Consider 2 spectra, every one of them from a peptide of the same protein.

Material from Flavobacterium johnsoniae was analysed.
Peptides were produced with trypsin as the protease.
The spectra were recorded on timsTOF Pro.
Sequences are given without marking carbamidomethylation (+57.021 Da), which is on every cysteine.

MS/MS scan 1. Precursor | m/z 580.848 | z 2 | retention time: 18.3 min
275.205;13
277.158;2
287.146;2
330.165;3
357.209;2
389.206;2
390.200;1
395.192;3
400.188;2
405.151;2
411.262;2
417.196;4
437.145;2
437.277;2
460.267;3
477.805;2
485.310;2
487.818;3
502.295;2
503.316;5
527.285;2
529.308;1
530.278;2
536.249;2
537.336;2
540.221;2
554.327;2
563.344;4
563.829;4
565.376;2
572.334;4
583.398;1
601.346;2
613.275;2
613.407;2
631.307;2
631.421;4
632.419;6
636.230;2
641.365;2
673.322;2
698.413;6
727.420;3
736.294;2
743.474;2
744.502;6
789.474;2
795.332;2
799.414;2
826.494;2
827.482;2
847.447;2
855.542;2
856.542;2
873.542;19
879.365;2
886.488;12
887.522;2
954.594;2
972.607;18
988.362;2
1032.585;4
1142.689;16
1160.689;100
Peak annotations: 275.205 = y2, 503.316 = y4, 631.421 = y5, 744.502 = y6, 873.542 = y7, 437.277 = y7 2+, 972.607 = y8, 537.336 = y9 2+, 417.196 = b4, 530.278 = b5, 886.488 = b8, 485.310 = y4-H2O, 613.407 = y5-H2O, 855.542 = y7-H2O, 954.594 = y8-H2O, 477.805 = y8-H2O 2+, 389.206 = a4, 572.334 = p-NH3 2+, 1160.689 = p, 330.165 = int. TVE, 856.542 = y7-H2O isotope
Top hit: STVEIKLDKK
ID confidence: 99%

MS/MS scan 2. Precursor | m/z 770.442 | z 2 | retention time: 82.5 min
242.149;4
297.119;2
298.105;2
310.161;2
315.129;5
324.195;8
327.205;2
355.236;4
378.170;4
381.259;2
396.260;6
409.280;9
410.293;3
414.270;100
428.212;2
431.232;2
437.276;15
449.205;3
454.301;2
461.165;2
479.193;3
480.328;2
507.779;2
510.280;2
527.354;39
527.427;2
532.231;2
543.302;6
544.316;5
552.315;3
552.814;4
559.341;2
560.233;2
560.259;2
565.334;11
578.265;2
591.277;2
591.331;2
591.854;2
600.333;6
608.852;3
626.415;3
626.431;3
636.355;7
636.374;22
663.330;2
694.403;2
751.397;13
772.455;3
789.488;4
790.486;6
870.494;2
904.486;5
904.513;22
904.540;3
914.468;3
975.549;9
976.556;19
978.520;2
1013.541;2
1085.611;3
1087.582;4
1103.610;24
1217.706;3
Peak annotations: 414.270 = y4, 527.354 = y5, 626.431 = y6, 789.488 = y7, 904.513 = y8, 975.549 = y9, 1103.610 = y10, 552.315 = y10 2+, 608.852 = y11 2+, 324.195 = b3, 437.276 = b4, 565.334 = b5, 636.374 = b6, 751.397 = b7, 914.468 = b8, 1013.541 = b9, 396.260 = y4-H2O, 772.455 = y7-NH3, 1085.611 = y10-H2O, 543.302 = y10-H2O 2+, 600.333 = y11-NH3 2+, 409.280 = a4, 242.149 = int. LQ, 315.129 = int. QAD, 355.236 = int. LLQ, 428.212 = int. LQAD, 449.205 = int. ADYV, 454.301 = int. VLLQ
Top hit: [-17.0265]-QVLLQADYVLPLGK
ID confidence: 99%

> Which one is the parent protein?
Outer membrane receptor for ferrienterochelin and colicins (SAMN05444388_102341, A0A1M5J1B1).

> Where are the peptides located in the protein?
STVEIKLDKK (129-138), QVLLQADYVLPLGK (425-438).

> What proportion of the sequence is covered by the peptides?
Of the 822 residues in the protein, the peptides cover 24, or 3%.